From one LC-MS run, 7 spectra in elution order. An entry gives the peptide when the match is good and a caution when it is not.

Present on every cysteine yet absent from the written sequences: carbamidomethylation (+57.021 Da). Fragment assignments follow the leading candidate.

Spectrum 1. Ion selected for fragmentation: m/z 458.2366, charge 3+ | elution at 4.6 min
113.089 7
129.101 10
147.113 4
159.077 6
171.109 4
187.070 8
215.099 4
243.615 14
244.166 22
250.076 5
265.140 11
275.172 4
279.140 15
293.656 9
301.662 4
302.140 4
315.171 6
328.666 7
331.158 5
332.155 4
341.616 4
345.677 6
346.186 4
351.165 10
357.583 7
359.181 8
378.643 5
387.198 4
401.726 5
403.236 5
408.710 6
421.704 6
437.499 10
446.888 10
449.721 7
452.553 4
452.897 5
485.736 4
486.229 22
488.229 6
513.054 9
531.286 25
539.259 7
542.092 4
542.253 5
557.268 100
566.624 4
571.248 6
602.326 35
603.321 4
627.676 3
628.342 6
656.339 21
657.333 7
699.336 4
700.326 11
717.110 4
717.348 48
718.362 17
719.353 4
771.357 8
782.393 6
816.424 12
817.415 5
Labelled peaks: 129.101 is y1-H2O | 147.113 is y1 | 159.077 is int(DA-CO) | 187.070 is int(DA) | 243.615 is b4^2+ | 275.172 is y2 | 279.140 is b5^2+ | 301.662 is y5^2+ | 328.666 is b6^2+ | 359.181 is y6^2+ | 387.198 is a3 | 403.236 is y3 | 408.710 is y7^2+ | 421.704 is b8^2+ | 452.553 is parent-NH3^3+ | 485.736 is b9^2+ | 486.229 is b4 | 531.286 is y4 | 539.259 is b5-H2O | 557.268 is b5 | 602.326 is y5 | 628.342 is a6 | 656.339 is b6 | 699.336 is y6-H2O | 700.326 is y6-NH3 | 717.348 is y6 | 771.357 is b7 | 816.424 is y7
Peptide: REEAAVDAQQQK 90%
Molecular formula: C55H93N19O22
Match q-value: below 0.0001
Protein: Plectin (PLEC, Q15149)
Protein positions: 1541-1552
Residues whose order the peaks leave open: R1-A4

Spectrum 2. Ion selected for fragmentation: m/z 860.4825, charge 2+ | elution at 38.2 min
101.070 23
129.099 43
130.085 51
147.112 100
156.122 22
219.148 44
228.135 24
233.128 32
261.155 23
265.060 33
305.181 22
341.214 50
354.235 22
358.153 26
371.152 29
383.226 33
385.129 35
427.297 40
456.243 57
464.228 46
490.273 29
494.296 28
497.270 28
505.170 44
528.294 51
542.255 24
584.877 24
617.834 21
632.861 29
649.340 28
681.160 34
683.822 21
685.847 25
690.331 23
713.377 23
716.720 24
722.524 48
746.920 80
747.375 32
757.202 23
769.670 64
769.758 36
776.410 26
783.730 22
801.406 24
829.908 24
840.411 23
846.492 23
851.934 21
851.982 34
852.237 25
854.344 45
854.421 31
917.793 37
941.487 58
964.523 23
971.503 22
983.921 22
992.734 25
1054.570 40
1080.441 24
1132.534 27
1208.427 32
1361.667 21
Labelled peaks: 130.085 is y1-NH3 | 147.112 is y1 | 228.135 is b2 | 341.214 is b3 | 456.243 is b4 | 632.861 is y11^2+ | 649.340 is b6-NH3 | 746.920 is y13^2+ | 851.982 is parent-NH3^2+ | 941.487 is y8 | 1054.570 is y9
Peptide: LNLDPLITHTLNLDK 90%
Molecular formula: C77H130N20O24
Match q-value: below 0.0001
Protein: Alcohol dehydrogenase 6 (ADH6, P28332)
Protein positions: 341-355
Residues whose order the peaks leave open: L1-N2, P5-L6, T8-D14

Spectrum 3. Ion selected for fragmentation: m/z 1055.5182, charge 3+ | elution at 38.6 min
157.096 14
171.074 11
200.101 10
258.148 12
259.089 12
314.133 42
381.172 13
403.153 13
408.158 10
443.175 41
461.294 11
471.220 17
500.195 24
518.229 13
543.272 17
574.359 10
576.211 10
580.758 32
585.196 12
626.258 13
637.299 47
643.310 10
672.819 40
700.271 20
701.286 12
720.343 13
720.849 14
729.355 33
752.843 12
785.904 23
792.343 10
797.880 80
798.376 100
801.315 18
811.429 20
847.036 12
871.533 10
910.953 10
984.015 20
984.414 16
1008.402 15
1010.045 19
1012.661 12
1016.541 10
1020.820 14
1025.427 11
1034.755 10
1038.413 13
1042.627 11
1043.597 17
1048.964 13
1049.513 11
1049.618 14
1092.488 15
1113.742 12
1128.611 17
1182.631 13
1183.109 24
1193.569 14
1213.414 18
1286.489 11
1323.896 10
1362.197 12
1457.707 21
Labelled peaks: 157.096 is a2 | 258.148 is y2-H2O | 314.133 is b3 | 381.172 is int(PPDA) | 443.175 is b4 | 500.195 is b5 | 543.272 is y10^2+ | 643.310 is y12^2+ | 700.271 is b7 | 720.343 is y6-NH3 | 797.880 is y15^2+ | 798.376 is y15^2+ M+1 | 801.315 is b8 | 910.953 is y17^2+ | 1049.513 is parent-H2O^3+ | 1182.631 is y22^2+ | 1457.707 is b14
Peptide: SPEEGAETPVYLALLPPDAEGPHGQFVSEK 85%; else something unlisted 15%
Molecular formula: C142H214N34O48
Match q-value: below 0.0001
Protein: Carbonyl reductase [NADPH] 1 (CBR1, P16152)
Protein positions: 243-272
Residues whose order the peaks leave open: S1-E3, A6-E7, P9-A13, P16-D18, A19-E20, G21-K30

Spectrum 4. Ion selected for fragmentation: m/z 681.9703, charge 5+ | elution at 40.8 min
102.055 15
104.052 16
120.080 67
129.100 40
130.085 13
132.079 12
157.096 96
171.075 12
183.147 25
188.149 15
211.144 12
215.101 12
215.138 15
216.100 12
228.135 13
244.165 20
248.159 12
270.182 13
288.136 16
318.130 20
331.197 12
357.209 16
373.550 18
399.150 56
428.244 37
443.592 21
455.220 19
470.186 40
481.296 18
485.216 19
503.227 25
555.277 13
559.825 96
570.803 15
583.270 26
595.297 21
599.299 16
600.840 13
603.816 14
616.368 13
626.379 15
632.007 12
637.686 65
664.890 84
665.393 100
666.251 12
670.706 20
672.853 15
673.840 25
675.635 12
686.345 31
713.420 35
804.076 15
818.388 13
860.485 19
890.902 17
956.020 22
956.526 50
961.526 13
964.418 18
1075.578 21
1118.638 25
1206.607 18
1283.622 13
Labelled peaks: 102.055 is imm E | 120.080 is imm F | 130.085 is y1-NH3 | 215.138 is b2 | 248.159 is y2 | 270.182 is int(GLV) | 357.209 is int(SGLV) | 373.550 is y11^3+ | 399.150 is int(PEGD) | 443.592 is y13^3+ | 470.186 is int(PEGDA) | 481.296 is y14^3+ | 559.825 is y11^2+ | 583.270 is int(PEGDAL) | 616.368 is y12^2+ | 637.686 is y19^3+ | 664.890 is y13^2+ | 665.393 is y13^2+ M+1 | 670.706 is y20^3+ | 956.020 is y19^2+ | 1118.638 is y11 | 1283.622 is b12
Peptide: LTFFNSTLNTSGLVPEGDALPIPGAHRPGVVTK 90%
Molecular formula: C154H245N41O46
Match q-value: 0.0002
Protein: Cytosolic 10-formyltetrahydrofolate dehydrogenase (ALDH1L1, O75891)
Protein positions: 242-274
Residues whose order the peaks leave open: L1-T2, F3-G12, P15-A19, P23-V31, T32-K33

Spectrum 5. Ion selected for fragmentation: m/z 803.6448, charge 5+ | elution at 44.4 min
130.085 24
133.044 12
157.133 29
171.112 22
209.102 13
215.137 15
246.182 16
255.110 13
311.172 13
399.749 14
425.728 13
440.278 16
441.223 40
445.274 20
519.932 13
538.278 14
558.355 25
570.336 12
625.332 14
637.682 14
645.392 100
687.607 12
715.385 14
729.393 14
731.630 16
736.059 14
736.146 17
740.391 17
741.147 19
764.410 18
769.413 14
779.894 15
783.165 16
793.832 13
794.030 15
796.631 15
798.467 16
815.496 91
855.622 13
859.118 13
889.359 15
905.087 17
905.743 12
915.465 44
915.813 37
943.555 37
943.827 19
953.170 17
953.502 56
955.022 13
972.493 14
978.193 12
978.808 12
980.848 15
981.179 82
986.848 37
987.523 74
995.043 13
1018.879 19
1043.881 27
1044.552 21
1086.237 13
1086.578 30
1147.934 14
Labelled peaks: 130.085 is y1-NH3 | 246.182 is y2 | 441.223 is b4 | 445.274 is y4 | 538.278 is b5 | 558.355 is y5 | 570.336 is y12-H2O^2+ | 645.392 is y6 | 798.467 is y8-NH3 | 815.496 is y8 | 915.465 is b25^3+ | 943.555 is y10 | 953.170 is b26^3+ | 955.022 is y19-H2O^2+ | 986.848 is b27^3+ | 995.043 is b18^2+ | 1086.237 is b31^3+ | 1086.578 is b31^3+ M+1
Peptide: GVFHPVIISPDRIEELSVVNHAYNGLTLGAGLSLAQVK 90%
Molecular formula: C182H293N49O53
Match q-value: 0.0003
Protein: Aldehyde oxidase (AOX1, Q06278)
Protein positions: 279-316
Residues whose order the peaks leave open: G1-H4, V6-V18, V19-G25, G29-A30, A35-Q36, V37-K38

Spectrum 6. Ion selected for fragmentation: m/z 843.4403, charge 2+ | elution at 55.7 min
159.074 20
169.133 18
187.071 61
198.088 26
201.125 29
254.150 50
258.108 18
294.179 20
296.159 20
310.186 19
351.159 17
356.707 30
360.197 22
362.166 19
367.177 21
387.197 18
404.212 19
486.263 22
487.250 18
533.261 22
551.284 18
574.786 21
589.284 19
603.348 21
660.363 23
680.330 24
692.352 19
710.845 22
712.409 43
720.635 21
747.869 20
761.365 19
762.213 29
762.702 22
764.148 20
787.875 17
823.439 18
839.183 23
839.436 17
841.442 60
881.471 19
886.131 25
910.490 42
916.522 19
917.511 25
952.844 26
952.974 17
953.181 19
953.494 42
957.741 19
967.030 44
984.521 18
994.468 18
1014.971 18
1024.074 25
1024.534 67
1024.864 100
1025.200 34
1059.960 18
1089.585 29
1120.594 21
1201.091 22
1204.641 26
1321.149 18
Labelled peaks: 953.494 is y9 | 1024.534 is y10
Peptide: TPTKSFAVYAATATEK 60%; else something unlisted 40%

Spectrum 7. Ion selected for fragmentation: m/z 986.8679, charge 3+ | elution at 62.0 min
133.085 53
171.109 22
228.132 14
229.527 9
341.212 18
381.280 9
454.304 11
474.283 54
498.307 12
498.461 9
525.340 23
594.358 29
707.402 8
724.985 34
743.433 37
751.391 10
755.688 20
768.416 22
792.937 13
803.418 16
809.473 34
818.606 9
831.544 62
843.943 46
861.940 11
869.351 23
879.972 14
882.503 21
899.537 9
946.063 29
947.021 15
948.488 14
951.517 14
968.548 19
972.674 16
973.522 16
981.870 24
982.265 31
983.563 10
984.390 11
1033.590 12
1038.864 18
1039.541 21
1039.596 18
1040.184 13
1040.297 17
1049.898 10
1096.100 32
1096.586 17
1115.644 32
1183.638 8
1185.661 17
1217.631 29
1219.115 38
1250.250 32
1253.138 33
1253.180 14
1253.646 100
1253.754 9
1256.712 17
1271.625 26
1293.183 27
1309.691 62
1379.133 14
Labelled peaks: 228.132 is b3 | 341.212 is b4 | 454.304 is b5 | 525.340 is b6 | 751.391 is b8-NH3 | 768.416 is b8 | 843.943 is b17-NH3^2+ | 879.972 is y17-H2O^2+ | 951.517 is b10-NH3 | 968.548 is b10 | 1039.541 is y20^2+ | 1096.100 is y21^2+ | 1096.586 is y10-NH3 | 1217.631 is y23^2+ | 1253.138 is y24^2+ | 1309.691 is y25^2+
Peptide: IGGILANELSVDEAALHAAVIAINEAIDR 90%
Molecular formula: C129H216N36O43
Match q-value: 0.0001
Protein: Ras GTPase-activating-like protein IQGAP1 (IQGAP1, P46940)
Protein positions: 202-230
Residues whose order the peaks leave open: I1-G3, N7-E8, V11-R29

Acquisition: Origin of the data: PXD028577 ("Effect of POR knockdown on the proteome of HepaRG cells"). Material from Homo sapiens was analysed. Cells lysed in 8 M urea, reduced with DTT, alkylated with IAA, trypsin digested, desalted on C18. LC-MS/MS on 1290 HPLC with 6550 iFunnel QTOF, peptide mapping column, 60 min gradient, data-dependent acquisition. Experimental condition: strain: HepaRG; material: differentiated HepaRG cells; genotype: vector control. The proteins underwent trypsin digestion. Tandem mass spectra were obtained on 6550 iFunnel Q-TOF LC/MS.